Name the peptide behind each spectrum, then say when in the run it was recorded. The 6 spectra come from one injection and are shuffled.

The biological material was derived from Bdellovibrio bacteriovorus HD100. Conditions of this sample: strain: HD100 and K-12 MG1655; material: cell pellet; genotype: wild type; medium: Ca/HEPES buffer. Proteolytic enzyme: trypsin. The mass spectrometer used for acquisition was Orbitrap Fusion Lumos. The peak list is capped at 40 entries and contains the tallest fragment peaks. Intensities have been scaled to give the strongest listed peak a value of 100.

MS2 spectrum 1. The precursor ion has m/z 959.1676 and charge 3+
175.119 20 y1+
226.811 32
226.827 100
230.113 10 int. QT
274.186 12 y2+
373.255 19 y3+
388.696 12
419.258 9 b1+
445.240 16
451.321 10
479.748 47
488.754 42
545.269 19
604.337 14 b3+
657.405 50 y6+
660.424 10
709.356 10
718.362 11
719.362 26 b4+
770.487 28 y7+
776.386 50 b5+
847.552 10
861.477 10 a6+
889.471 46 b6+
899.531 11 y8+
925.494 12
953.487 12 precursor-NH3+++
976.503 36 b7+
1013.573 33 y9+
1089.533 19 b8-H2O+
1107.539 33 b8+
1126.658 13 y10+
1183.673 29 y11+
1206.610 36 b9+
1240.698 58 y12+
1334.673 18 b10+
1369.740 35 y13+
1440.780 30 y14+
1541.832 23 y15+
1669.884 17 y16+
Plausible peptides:
1) [+304.2071]-NANDGISMVQTAEGGLNEIGNIVVR 0.99
tR = 88.1 min

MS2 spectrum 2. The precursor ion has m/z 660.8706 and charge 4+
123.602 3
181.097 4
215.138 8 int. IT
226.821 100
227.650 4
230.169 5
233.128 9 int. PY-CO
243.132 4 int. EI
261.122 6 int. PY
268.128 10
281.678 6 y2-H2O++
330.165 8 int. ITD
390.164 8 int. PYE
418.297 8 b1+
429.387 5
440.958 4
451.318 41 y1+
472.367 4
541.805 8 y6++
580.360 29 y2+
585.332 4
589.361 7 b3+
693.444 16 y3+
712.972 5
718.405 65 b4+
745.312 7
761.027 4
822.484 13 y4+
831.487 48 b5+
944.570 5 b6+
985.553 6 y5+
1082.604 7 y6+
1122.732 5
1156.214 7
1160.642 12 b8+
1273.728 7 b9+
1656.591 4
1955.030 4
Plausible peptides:
1) [+304.2071]-LNGEIITDLPTSPYELEK[+304.2071] 0.99
tR = 85.6 min

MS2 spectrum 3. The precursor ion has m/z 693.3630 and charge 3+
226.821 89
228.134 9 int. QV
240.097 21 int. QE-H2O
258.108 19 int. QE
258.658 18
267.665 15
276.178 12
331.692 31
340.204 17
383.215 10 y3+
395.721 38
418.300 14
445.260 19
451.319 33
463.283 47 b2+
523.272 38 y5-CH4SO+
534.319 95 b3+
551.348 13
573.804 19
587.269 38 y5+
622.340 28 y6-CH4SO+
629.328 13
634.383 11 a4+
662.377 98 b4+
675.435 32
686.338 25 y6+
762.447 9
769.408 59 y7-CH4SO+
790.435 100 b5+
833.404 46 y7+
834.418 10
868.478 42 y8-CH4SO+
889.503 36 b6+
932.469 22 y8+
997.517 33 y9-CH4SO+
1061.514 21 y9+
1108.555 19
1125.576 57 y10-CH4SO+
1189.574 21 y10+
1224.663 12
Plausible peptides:
1) [+304.2071]-GTAQQVQEVFVGM[+15.9949]AHR 0.99
tR = 58.1 min

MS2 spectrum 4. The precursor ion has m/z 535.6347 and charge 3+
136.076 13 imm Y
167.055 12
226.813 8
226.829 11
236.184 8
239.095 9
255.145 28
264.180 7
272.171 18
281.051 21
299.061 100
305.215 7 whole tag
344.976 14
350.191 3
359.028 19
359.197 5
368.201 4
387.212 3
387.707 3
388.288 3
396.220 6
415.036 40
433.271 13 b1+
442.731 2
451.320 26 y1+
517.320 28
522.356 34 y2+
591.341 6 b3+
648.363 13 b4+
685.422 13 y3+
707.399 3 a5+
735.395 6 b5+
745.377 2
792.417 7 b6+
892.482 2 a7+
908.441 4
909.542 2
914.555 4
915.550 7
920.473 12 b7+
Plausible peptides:
1) [+304.2071]-QTGGSGQYAK[+304.2071] 0.99
tR = 36.2 min

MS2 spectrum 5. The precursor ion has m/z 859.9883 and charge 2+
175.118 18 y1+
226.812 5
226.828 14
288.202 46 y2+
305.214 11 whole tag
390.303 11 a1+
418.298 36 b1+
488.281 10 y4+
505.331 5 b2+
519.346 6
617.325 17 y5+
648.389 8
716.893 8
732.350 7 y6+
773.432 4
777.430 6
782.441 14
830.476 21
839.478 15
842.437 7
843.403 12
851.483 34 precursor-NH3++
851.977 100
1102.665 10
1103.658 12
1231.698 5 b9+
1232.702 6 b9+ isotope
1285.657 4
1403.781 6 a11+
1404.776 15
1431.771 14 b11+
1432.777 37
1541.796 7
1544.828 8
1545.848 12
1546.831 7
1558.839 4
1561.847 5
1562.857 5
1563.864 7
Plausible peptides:
1) [+304.2071]-ISLGGVRDEAEIR 0.99
tR = 59.5 min

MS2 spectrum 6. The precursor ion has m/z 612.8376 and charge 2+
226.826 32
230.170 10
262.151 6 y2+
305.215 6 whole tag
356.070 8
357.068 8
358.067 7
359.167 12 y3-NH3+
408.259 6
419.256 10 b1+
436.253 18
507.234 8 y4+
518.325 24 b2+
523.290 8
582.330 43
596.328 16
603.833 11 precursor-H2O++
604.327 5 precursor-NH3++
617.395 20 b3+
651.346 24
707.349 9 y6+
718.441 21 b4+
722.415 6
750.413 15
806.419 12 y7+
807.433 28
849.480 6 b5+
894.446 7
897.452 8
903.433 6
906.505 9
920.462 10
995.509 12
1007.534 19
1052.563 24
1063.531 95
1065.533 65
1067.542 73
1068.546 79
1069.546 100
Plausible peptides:
1) [+304.2071]-NVVTMNSR 0.99
tR = 41.0 min